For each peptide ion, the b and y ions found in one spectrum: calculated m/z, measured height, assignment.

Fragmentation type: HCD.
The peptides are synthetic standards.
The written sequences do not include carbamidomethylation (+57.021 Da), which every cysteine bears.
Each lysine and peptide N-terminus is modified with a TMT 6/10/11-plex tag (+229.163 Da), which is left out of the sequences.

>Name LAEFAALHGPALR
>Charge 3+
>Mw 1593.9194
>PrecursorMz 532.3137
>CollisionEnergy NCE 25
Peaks
	175.119		9 "y1"
	325.690		100 "y6++"
	343.254		2 "b1"
	382.232		16 "y7++"
	417.751		10 "y8++"
	453.269		4 "y9++"
	456.293		24 "y4"
	513.314		81 "y5"
	526.804		8 "y10++"
	541.813		48 "b8++"
	543.334		10 "b3"
	570.324		25 "b9++"
	650.373		39 "y6"
	654.369		4 "b11++"
	690.402		9 "b4"
	710.911		5 "b12++"
	761.440		11 "b5"
	763.457		4 "y7"
	832.477		27 "b6"
	834.494		3 "y8"
	945.561		24 "b7"

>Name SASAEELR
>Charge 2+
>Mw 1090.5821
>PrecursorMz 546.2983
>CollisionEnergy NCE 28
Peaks
	175.119		25 "y1"
	288.203		100 "y2"
	317.202		6 "b1"
	388.239		4 "b2"
	417.246		13 "y3"
	475.271		3 "b3"
	617.325		1 "y5"
	675.351		20 "b5"
	704.357		3 "y6"
	775.394		4 "y7"
	804.394		70 "b6"
	917.478		11 "b7"

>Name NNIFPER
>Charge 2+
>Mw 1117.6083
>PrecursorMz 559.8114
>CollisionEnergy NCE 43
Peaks
	175.119		98 "y1"
	344.213		27 "b1"
	401.214		23 "y3"
	458.256		100 "b2"
	548.283		11 "y4"
	571.340		49 "b3"
	661.367		5 "y5"
	718.409		16 "b4"
	775.410		5 "y6"

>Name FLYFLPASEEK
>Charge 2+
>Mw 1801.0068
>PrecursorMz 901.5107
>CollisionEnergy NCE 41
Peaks
	376.276		31 "y1"
	377.239		100 "b1"
	490.323		90 "b2"
	505.318		19 "y2"
	634.361		8 "y3"
	653.386		92 "b3"
	721.393		16 "y4"
	792.430		8 "y5"
	800.454		49 "b4"
	889.483		62 "y6"
	913.539		14 "b5"
	1002.567		8 "y7"
	1149.635		5 "y8"
	1312.699		2 "y9"
	1425.783		1 "y10"

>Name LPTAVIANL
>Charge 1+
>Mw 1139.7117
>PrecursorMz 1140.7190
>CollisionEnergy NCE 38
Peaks
	246.145		2 "y2"
	317.182		1 "y3"
	343.254		100 "b1"
	440.307		5 "b2"
	541.355		19 "b3"
	612.392		52 "b4"
	711.460		36 "b5"
	824.544		11 "b6"
	895.581		4 "b7"
	1009.624		1 "b8"